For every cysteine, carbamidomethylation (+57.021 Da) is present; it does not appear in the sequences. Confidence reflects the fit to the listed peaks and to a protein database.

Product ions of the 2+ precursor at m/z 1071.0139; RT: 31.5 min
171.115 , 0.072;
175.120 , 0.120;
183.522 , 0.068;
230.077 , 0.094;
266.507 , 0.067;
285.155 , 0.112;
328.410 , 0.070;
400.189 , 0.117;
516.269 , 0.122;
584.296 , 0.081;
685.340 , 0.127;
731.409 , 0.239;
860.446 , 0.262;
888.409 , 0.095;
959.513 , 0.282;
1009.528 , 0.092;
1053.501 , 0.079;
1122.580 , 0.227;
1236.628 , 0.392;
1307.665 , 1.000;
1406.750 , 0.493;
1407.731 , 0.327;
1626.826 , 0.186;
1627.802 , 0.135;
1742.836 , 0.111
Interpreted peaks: 175.120 (y1+), 731.409 (y6+), 860.446 (y7+), 959.513 (y8+), 1122.580 (y9+), 1236.628 (y10+), 1307.665 (y11+), 1406.750 (y12+), 1626.826 (y14+), 171.115 (b2+), 285.155 (b3+), 400.189 (b4+), 230.077 (int(ND))
Call: GINDDGYVANYVESEQIVR 0.99
Molecular formula: C92H141N25O34 | Monoisotopic mass: 2140.0073 Da | Error: +2.8 ppm | Intensity explained: 72% | Bonds covered: 12 of 18 | Stretches of unproven order: G1-I2, G6-Y7, S14-V18

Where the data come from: Sample conditions: organism: Plasmodium falciparum; strain: NF54; extract: streptavidin pull-down of biotinylated proteins; method: nanoLC-MS/MS Orbitrap Exploris 480 DDA positive mode. Peptides were produced with trypsin as the protease. Tandem mass spectra were obtained by HCD.